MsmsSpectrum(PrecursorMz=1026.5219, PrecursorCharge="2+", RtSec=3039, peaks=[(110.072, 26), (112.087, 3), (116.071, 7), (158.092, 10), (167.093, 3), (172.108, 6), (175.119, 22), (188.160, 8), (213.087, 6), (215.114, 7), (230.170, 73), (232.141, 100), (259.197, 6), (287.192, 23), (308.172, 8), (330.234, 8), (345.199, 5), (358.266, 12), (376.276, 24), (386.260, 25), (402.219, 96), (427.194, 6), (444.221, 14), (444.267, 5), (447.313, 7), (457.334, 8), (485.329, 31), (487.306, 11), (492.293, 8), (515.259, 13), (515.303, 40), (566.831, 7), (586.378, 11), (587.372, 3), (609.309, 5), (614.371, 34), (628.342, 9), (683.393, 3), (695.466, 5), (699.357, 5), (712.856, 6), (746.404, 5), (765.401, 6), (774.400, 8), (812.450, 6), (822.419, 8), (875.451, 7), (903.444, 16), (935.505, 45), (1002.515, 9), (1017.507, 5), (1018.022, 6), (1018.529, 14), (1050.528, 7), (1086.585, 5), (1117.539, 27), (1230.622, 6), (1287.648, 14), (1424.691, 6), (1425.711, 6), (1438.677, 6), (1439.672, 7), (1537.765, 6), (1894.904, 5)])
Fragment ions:
ion	m/z
y1	175.12
y2	232.14
y4	444.22
y5	515.26
y6	628.34
y7	765.40
y8	822.42
y9	935.51
y10	1050.53
y13	1438.68
b1	287.19
b2	402.22
b3	515.30
b4	614.37
b5	774.40
b6	903.44
b7	1002.52
b8	1117.54
b9	1230.62
b10	1287.65
b11++	712.86
y1-NH3	158.09
y2-NH3	215.11
y4-NH3	427.19
a1	259.20
a3	487.31
a4	586.38
a5	746.40
a6	875.45
int. PD	213.09
int. LGH	308.17
imm(H)	110.07
imm(R-NH3)	112.09
cleaved tag	230.17
y13 isotope	1439.67
Hits:
#1 (+229.16)-GDLVC(+57.02)EVDLGHLAPDGR (0.99)
PTMs: a TMT 6/10/11-plex tag on the N-terminus and carbamidomethylation on C5 | Molecular formula: C84[13C]4H143N24[15N]O29S | Monoisotopic mass: 2051.0309 Da | Precursor error: -0.8 ppm | Matched intensity: 74% | Bonds covered: 15 of 16 | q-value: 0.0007 | Source protein: Prostaglandin reductase-3 (Ptgr3, Q8BGC4)

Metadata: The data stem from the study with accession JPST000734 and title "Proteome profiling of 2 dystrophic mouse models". In terms of species, the sample is from Mus musculus. Cleavage enzyme: trypsin. MS instrument: Q Exactive | fragmentation: HCD.